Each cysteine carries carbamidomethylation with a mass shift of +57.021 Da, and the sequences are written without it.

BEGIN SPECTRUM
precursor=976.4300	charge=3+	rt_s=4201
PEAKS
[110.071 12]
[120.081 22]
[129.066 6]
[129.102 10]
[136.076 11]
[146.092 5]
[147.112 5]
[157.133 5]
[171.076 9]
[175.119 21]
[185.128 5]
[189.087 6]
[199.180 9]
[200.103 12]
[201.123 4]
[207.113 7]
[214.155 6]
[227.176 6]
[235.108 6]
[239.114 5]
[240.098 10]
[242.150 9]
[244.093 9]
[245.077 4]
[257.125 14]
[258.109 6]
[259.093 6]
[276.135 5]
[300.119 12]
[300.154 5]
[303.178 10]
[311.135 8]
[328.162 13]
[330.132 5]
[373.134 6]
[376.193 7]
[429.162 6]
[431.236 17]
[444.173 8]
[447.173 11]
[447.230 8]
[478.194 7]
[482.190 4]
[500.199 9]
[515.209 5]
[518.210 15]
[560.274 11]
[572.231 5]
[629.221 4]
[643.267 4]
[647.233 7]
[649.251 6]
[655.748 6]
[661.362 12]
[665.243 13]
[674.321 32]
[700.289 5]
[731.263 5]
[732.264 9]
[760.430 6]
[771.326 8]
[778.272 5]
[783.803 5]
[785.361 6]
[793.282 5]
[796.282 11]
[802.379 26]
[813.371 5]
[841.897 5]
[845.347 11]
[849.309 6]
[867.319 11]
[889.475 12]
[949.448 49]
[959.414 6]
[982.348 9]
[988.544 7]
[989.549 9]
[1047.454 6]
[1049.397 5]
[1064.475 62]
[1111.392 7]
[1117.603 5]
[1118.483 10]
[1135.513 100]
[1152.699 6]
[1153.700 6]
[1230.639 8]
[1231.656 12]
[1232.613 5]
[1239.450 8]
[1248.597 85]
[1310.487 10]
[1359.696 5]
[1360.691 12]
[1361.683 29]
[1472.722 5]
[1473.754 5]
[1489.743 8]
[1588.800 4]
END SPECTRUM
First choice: STEEAM[Oxidation]MADEQAQQIIADFQNEQQR
Match probability: 90%
Also possible: STEEAMM[Oxidation]ADEQAQQIIADFQNEQQR (confidence 5%)
The site of the modification is ambiguous.
Molecular formula: C118H187N35O48S2
Monoisotopic mass: 2926.2709 Da
Precursor mass error: -0.9 ppm
Precursor neutral mass: 2926.268 Da
Fragment annotation under the best match:
mz,ion
1135.51,y9
1248.60,y10
1064.48,y8
949.45,y7
674.32,y5
1361.68,y11
802.38,y6
120.08,immonium F
175.12,y1
431.24,y3
518.21,b5
257.13,int QQ
665.24,b6
328.16,int QAQ
200.10,int QA
300.12,b3-H2O
867.32,b8
560.27,y4
796.28,b7
447.17,b4
1118.48,y9-NH3
303.18,y2
1310.49,b12
240.10,int EQ-H2O
171.08,b2-H2O
500.20,b5-H2O
242.15,int QI
982.35,b9
244.09,int NE
199.18,int II-CO
444.17,int ADEQ
1239.45,b11
1489.74,y12
647.23,b6-H2O
1111.39,b10
189.09,b2
1047.45,y8-NH3
214.16,int QI-CO
259.09,int EE
373.13,int DEQ
849.31,b8-H2O
785.36,y6-NH3
227.18,int II
429.16,b4-H2O
258.11,int EQ
157.13,int IA-CO
778.27,b7-H2O
185.13,int IA
330.13,int EEA
300.15,int IAD
276.14,int FQ
1472.72,y12-NH3
245.08,int DE
Looks chimeric with: SFQDLENQVEVTLASNR [z=2] - b2 235.11, y3 376.19, y4 447.23, b4 478.19, y6 661.36, y7 760.43, y8 889.48, y9 988.54, y11 1230.64

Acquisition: Proteolytic enzyme: trypsin. MS/MS on Orbitrap Exploris 480, fragmentation by HCD.